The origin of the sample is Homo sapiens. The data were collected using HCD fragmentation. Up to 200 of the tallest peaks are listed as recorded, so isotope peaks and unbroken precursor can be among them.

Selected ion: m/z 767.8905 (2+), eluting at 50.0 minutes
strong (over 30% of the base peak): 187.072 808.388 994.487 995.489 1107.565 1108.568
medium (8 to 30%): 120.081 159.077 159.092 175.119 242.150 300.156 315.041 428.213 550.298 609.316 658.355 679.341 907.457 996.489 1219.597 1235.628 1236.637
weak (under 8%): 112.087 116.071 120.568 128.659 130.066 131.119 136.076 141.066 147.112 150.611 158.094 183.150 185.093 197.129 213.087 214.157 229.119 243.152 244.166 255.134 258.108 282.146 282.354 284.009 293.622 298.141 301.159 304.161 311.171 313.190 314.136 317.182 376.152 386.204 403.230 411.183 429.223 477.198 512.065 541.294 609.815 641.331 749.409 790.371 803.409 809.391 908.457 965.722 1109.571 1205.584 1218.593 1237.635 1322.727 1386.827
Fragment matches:
R-NH3 immonium	112.087
F immonium	120.081
y1-NH3	158.094
a2	159.077
y1	175.119
b2	187.072
int LQ-CO	214.157
int VE	229.119
int LQ	242.150
int LQ M+1	243.152
b3-H2O	282.146
b3	300.156
b3 M+1	301.159
y2	304.161
y3-NH3	386.204
y3	403.230
b4-NH3	411.183
b4	428.213
b5	541.294
y4	550.298
y10-H2O²⁺	609.316
y10-H2O²⁺ M+1	609.815
y5	679.341
y6-H2O	790.371
y6	808.388
y6 M+1	809.391
y7	907.457
y7 M+1	908.457
y8	994.487
y8 M+1	995.489
y8 M+2	996.489
y9	1107.565
y9 M+1	1108.568
y9 M+2	1109.571
y10-NH3	1218.593
y10	1235.628
y10 M+1	1236.637
y10 M+2	1237.635
Peptide: DALQLSVEEFVER
Match confidence: 99%
Modifications: none | Chemical formula: C67H107N17O24 | From protein: Bifunctional arginine demethylase and lysyl-hydroxylase JMJD6 (JMJD6, Q6NYC1) | Protein positions: 50-62 | Species: Homo sapiens | Neutral mass: 1533.766 Da | Order taken from the database: D1-A2